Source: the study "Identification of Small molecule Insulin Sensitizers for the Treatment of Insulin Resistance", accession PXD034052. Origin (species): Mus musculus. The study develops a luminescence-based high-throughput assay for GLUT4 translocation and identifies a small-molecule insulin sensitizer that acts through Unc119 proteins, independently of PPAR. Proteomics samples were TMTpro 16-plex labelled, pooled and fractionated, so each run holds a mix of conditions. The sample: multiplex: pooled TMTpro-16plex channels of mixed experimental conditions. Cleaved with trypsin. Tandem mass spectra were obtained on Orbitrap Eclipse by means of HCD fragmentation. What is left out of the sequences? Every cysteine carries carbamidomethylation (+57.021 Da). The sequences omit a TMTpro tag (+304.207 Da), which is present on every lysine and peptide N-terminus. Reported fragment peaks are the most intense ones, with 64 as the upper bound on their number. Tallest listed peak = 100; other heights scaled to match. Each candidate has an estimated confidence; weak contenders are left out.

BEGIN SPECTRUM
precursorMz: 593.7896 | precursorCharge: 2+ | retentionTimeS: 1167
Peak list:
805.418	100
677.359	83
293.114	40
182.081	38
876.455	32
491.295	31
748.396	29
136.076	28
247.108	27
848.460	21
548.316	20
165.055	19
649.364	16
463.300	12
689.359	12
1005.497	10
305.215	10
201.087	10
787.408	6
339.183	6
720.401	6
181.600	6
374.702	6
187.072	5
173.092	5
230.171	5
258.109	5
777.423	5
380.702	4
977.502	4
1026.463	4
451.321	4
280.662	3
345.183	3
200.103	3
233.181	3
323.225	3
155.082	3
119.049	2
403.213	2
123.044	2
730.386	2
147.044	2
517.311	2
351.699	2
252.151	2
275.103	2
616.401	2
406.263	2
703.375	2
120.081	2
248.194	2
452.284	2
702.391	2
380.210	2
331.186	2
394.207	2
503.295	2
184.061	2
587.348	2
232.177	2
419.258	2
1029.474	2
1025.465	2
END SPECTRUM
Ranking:
  WGEAGAEY (0.99)
Mods: only the fixed ones
Molecular formula: C48[13C]7H76N10[15N]2O17
Monoisotopic mass: 1185.5627 Da
Error: +1.6 ppm
Share of listed intensity explained: 77%
Measured neutral mass: 1185.565 Da
Assignments:
136.076	imm. Y
173.092	internal EA-CO
182.081	y1+
187.072	internal GE
200.103	internal AGA
201.087	internal EA
258.109	internal GEA
293.114	y2-H2O+
305.215	whole tag
463.300	a1+
491.295	b1+
548.316	b2+
649.364	a3+
677.359	b3+
720.401	a4+
730.386	b4-H2O+
748.396	b4+
777.423	a5+
787.408	b5-H2O+
805.418	b5+
848.460	a6+
876.455	b6+
977.502	a7+
1005.497	b7+